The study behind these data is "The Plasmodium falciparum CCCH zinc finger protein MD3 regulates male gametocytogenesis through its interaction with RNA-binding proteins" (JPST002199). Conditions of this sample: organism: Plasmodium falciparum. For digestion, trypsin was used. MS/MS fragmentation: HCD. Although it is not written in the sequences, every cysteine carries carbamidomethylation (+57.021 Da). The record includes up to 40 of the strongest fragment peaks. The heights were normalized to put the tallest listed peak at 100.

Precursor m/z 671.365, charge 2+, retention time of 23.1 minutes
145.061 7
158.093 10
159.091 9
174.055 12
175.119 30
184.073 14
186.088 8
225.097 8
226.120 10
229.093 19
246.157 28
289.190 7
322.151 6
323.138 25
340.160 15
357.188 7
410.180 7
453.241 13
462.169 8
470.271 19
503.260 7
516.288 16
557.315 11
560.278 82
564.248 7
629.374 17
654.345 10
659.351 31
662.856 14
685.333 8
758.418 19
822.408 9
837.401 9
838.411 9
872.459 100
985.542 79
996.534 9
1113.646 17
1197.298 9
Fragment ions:
872.46: y7
985.54: y8
175.12: y1
229.09: b2
470.27: b4
758.42: y6
629.37: y5
1113.65: y9
516.29: y4
340.16: b3-NH3
662.86: precursor-NH3²⁺
453.24: b4-NH3
158.09: y1-NH3
357.19: b3
Candidate: NNKLNELNNLR (prob. 0.99)
Modified residues: none
Molecular formula: C55H96N20O19
Monoisotopic mass: 1340.7161 Da
Intensity explained: 52%
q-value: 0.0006
Precursor neutral mass: 1340.715 Da
Residues the ladder does not order: N8-L10